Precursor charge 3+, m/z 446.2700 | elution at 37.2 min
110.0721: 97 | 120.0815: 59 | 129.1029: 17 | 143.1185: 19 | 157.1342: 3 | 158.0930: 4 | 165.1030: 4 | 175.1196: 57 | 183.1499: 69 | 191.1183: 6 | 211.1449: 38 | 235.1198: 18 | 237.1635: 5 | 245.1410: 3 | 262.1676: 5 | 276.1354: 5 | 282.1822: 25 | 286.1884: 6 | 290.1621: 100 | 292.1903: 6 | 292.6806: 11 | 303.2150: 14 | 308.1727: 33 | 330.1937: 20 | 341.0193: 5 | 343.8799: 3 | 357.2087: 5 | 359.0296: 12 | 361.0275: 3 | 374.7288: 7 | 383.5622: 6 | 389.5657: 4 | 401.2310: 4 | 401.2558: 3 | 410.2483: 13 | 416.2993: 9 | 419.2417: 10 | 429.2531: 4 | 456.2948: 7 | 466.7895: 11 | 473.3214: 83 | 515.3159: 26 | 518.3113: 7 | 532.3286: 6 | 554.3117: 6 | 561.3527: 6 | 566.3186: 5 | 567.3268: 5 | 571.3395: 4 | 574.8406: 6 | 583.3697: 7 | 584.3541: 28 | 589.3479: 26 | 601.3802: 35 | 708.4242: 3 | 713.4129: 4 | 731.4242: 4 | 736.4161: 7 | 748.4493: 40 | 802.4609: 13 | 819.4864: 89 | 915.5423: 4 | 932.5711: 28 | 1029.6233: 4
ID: GIHPLAFQGLKR - 0.99
Error: +7.9 ppm | From protein: Podocan (PODN, Q7Z5L7) | Organism: Homo sapiens
Identified fragments: 175.1196 y1 +R, 303.2150 y2 +K, 416.2993 y3 +L, 473.3214 y4 +G, 237.1635 y4++, 601.3802 y5 +Q, 748.4493 y6 +F, 374.7288 y6++, 819.4864 y7 +A, 410.2483 y7++, 932.5711 y8 +L, 466.7895 y8++, 1029.6233 y9 +P, 515.3159 y9++, 343.8799 y9+++, 389.5657 y10+++ +H, 308.1727 b3 +GIH, 518.3113 b5 +PL, 589.3479 b6 +A, 736.4161 b7 +F, 158.0930 y1-NH3, 286.1884 y2-NH3, 456.2948 y4-NH3, 584.3541 y5-NH3, 292.6806 y5-NH3++, 731.4242 y6-NH3, 802.4609 y7-NH3, 915.5423 y8-NH3, 290.1621 b3-H2O, 571.3395 b6-H2O, 143.1185 a2, 561.3527 a6, 708.4242 a7, 183.1499 internal PL-CO, 211.1449 internal PL, 235.1198 internal HP, 276.1354 internal FQ, 282.1822 internal PLA, 419.2417 internal HPLA, 429.2531 internal PLAF, 110.0721 H immonium, 120.0815 F immonium

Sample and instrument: The sample derives from Homo sapiens. Dissociation method: HCD.